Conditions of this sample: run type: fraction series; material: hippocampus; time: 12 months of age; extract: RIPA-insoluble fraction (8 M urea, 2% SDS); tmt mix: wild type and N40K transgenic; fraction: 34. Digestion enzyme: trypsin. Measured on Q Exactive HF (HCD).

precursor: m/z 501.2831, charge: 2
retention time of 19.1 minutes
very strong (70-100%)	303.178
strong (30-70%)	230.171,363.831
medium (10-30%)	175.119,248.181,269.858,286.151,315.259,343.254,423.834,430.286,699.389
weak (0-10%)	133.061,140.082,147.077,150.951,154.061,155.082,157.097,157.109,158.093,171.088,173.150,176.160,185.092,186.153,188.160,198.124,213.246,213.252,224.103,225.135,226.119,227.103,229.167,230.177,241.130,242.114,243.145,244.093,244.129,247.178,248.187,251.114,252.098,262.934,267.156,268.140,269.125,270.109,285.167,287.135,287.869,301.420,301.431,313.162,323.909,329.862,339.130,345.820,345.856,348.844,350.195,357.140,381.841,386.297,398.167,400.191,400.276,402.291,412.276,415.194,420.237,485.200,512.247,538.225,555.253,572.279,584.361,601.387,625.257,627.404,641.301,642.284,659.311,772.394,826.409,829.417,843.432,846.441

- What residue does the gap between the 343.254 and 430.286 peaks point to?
  The distance between the peaks is 87.032, which fits the residue mass of serine (S), 87.032.

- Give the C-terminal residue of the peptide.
  Arginine, written R.

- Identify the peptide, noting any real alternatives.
  (tmt)-ISPGDQR
P(correct): 98%

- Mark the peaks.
  155.082 (internal-PG) | 157.097 (internal-SP-CO) | 157.109 (y1-H2O) | 158.093 (y1-NH3) | 175.119 (y1) | 185.092 (internal-SP) | 224.103 (internal-SPG-H2O) | 230.171 (cleaved tag) | 242.114 (internal-SPG) | 244.093 (internal-DQ) | 270.109 (internal-PGD) | 285.167 (y2-H2O) | 286.151 (y2-NH3) | 303.178 (y2) | 315.259 (a1) | 343.254 (b1) | 357.140 (internal-SPGD) | 398.167 (internal-PGDQ) | 400.191 (y3-H2O) | 402.291 (a2) | 412.276 (b2-H2O) | 430.286 (b2) | 555.253 (y5-NH3) | 572.279 (y5) | 584.361 (b4) | 641.301 (y6-H2O) | 642.284 (y6-NH3) | 659.311 (y6) | 699.389 (b5)

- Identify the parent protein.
  Neural proliferation differentiation and control protein 1 (Npdc1, Q64322), residues 242 to 248.